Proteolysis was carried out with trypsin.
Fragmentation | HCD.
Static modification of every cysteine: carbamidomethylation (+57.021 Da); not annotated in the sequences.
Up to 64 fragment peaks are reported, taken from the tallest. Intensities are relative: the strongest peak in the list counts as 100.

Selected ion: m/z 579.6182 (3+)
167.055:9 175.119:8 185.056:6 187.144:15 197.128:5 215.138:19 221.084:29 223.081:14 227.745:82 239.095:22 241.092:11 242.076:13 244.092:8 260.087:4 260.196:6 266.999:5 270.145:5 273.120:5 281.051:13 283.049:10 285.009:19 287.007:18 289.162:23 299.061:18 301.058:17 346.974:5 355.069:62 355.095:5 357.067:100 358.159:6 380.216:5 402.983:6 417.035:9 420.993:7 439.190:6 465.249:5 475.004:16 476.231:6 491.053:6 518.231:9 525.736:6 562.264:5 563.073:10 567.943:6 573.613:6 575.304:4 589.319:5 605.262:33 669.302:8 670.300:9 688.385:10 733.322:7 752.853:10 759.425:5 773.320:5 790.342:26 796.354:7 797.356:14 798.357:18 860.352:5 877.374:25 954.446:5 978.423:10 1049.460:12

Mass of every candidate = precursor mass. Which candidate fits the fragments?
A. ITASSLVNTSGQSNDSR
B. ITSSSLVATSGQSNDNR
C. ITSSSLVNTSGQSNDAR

B, i.e. ITSSSLVATSGQSNDNR.

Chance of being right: 99%
Interpreted peaks:
  175.119 y1
  187.144 a2
  197.128 b2-H2O
  215.138 b2
  273.120 int SGQ
  289.162 y2
  358.159 y6-H2O++
  439.190 y8++
  476.231 b5
  518.231 y4
  573.613 p-H2O+++
  589.319 b6
  605.262 y5
  688.385 b7
  733.322 y6
  752.853 y15-H2O++
  759.425 b8
  773.320 y7-NH3
  790.342 y7
  860.352 y8-NH3
  877.374 y8
  978.423 y9
  1049.460 y10